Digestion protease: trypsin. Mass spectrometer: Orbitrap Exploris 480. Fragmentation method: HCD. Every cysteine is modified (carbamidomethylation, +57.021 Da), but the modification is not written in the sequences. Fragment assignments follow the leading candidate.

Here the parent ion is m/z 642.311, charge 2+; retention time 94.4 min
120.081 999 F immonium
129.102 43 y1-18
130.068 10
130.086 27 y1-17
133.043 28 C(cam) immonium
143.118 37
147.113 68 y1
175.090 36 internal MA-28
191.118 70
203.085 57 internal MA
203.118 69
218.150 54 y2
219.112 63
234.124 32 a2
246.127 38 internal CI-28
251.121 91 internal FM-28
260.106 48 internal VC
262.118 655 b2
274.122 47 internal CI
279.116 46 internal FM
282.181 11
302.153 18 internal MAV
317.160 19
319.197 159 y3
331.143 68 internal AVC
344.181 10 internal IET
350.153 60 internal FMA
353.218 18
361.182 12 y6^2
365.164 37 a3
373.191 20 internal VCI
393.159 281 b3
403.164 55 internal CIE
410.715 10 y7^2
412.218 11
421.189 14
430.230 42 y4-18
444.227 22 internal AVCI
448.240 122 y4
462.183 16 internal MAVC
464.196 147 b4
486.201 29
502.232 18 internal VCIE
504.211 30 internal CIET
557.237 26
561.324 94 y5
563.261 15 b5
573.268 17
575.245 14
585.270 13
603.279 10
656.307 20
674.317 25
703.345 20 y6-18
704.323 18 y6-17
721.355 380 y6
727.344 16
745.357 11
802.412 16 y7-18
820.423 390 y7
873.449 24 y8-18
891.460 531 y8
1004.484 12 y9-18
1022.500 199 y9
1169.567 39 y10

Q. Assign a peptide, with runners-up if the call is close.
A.
- [+43.0058]-AFMAVCIETAK	85%

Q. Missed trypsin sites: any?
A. Zero missed sites.

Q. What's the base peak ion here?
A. m/z 120.081 is identified as F immonium, representing the immonium ion of phenylalanine.

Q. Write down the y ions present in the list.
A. y1, y2, y3, y4, y5, y6, y7, y8, y9 and y10.